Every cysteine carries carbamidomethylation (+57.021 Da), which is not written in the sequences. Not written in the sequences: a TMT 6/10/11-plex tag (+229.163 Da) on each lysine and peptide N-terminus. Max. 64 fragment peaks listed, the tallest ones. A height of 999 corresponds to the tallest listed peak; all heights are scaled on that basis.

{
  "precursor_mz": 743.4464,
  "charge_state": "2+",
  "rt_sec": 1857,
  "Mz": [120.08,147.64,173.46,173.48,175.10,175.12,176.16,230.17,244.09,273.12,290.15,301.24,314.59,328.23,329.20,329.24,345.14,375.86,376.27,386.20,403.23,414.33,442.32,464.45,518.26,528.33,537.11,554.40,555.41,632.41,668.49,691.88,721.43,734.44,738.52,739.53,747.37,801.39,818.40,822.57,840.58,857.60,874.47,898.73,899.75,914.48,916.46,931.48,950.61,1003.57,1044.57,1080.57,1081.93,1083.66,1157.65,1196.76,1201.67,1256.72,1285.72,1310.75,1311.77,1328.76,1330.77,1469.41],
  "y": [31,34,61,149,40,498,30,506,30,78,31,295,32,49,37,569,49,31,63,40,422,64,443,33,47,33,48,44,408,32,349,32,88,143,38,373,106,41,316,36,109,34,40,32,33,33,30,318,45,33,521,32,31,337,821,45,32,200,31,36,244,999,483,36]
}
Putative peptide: VILLATQDLDR
Assignment confidence: high, 99%
Other candidates: none found
Chemical formula: C63[13C]4H117N16[15N]O20 | Mass error: +1.2 ppm | Intensity explained: 69% | Source protein: DNA-directed RNA polymerase subunit (rpoC1, A0A218N8D6) | Location: 1106-1116 | Species: Chlamydomonas reinhardtii | Neutral mass: 1484.878 Da | Order not fixed by the main ion series: none
Marked peaks: 175.12: y1, 290.15: y2, 403.23: y3, 518.26: y4, 747.37: y6, 818.40: y7, 931.48: y8, 1044.57: y9, 1157.65: y10, 329.24: b1, 442.32: b2, 555.41: b3, 668.49: b4, 739.53: b5, 840.58: b6, 1083.66: b8, 1311.77: b10, 273.12: y2-NH3, 386.20: y3-NH3, 822.57: b6-H2O, 301.24: a1, 414.33: a2, 734.44: prec-H2O++, 244.09: internal QD, 345.14: internal TQD, 230.17: whole tag

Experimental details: Taxonomy: Chlamydomonas reinhardtii. Recorded for this sample: material: extracellular vesicles from culture medium. Digestion was done with trypsin. Note that the data were acquired on Orbitrap Fusion with HCD fragmentation.